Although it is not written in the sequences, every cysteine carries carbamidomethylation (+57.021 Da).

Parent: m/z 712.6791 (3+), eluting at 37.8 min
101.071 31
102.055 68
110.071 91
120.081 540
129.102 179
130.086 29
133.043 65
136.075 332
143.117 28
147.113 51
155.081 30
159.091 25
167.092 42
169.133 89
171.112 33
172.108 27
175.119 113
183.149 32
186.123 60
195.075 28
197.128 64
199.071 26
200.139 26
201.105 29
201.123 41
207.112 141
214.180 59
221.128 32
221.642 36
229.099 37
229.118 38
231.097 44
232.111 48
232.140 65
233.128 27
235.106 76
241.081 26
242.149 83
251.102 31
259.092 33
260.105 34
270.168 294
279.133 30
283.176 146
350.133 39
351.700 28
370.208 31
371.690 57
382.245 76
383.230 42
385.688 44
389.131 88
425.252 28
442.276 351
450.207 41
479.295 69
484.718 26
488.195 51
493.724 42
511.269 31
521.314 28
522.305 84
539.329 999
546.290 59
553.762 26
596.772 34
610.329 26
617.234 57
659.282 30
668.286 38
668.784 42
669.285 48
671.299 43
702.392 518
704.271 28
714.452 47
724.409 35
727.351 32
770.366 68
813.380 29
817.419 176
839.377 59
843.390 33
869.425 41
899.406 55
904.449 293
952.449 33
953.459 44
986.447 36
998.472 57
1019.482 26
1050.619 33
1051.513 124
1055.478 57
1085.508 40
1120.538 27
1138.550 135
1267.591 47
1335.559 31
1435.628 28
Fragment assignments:
* 175.119 = y(1)
* 232.140 = y(2)
* 442.276 = y(4)
* 221.642 = y(4)++
* 539.329 = y(5)
* 270.168 = y(5)++
* 702.392 = y(6)
* 351.700 = y(6)++
* 817.419 = y(7)
* 904.449 = y(8)
* 1051.513 = y(9)
* 1138.550 = y(10)
* 1267.591 = y(11)
* 197.128 = b(2)
* 382.245 = b(4)
* 479.295 = b(5)
* 770.366 = b(7)
* 385.688 = b(7)++
* 998.472 = b(9)
* 1085.508 = b(10)
* 425.252 = y(4)-NH3
* 522.305 = y(5)-NH3
* 1120.538 = y(10)-H2O
* 169.133 = a(2)
* 143.117 = internal-LG-CO
* 155.081 = internal-PG
* 171.112 = internal-LG
* 186.123 = internal-GK
* 201.105 = internal-PM-CO
* 201.123 = internal-VE-CO
* 207.112 = internal-SF-CO
* 229.099 = internal-PM
* 229.118 = internal-VE
* 232.111 = internal-CV-CO
* 235.106 = internal-SF
* 260.105 = internal-CV
* 283.176 = internal-PGK
* 350.133 = internal-FSD
* 389.131 = internal-PMC
* 488.195 = internal-PMCV
* 511.269 = internal-PGKPM
* 671.299 = internal-PGKPMC
* 704.271 = internal-PMCVES
* 102.055 = imm E
* 120.081 = imm F
* 133.043 = imm C(cam)
* 136.075 = imm Y
Ranking:
1. VPGKPMCVESFSDYPPLGR | 0.99
Mods: only the fixed ones
Precursor mass error: -1.2 ppm
Share of listed intensity explained: 73%
Observed mass: 2135.015 Da
Order taken from the database: V1-P2, G3-K4, M6-C7, P16-L17

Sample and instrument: The sample comes from Homo sapiens. Experimental condition: run type: fraction series; strain: HCCLM3; material: cells; health: hepatocellular carcinoma; method: Q Exactive, data-dependent LC-MS/MS. Method used for fragmentation: HCD.